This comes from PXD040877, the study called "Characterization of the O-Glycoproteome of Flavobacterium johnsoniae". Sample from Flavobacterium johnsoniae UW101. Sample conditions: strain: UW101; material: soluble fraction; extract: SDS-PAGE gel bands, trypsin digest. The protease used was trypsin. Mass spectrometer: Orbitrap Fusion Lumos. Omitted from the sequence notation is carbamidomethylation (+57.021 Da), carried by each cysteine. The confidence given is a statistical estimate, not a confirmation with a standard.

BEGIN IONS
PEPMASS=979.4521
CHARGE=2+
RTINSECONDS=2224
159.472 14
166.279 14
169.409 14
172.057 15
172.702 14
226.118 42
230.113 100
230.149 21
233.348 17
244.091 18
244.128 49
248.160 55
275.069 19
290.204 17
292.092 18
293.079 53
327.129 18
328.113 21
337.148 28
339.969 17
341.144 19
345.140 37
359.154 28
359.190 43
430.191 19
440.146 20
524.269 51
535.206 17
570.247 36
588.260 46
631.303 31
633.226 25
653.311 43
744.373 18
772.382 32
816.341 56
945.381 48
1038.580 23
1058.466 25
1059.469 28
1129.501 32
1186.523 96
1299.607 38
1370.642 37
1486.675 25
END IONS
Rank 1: TQDKDALGALEM[Dioxidation]EFETK
Est. probability: 0.90
Molecular formula: C82H132N20O33S
Theoretical neutral mass: 1956.8986 Da
Precursor mass error: -4.6 ppm
Backbone bonds with an ion: 12 of 16
Source protein: DNA-directed RNA polymerase subunit beta (rpoB, A5FIJ3)
Residues: 910-926
Taxon: Flavobacterium johnsoniae
Neutral mass: 1956.890 Da
Ions assigned:
248.160: y2 +TK
524.269: y4 +FE
653.311: y5 +E
816.341: y6 +M[Dioxidation]
945.381: y7 +E
1058.466: y8 +L
1129.501: y9 +A
1186.523: y10 +G
1299.607: y11 +L
1370.642: y12 +A
230.113: b2 +TQ
345.140: b3 +D
588.260: b5 +KD
772.382: b7 +AL
230.149: y2-H2O
359.190: y3-H2O
327.129: b3-H2O
328.113: b3-NH3
570.247: b5-H2O
244.091: int QD
244.128: int DK
275.069: int EM[Dioxidation]-H2O
293.079: int EM[Dioxidation]
359.154: int DKD
430.191: int DKDA
440.146: int M[Dioxidation]EF
535.206: int LEM[Dioxidation]E
1059.469: y8 isotope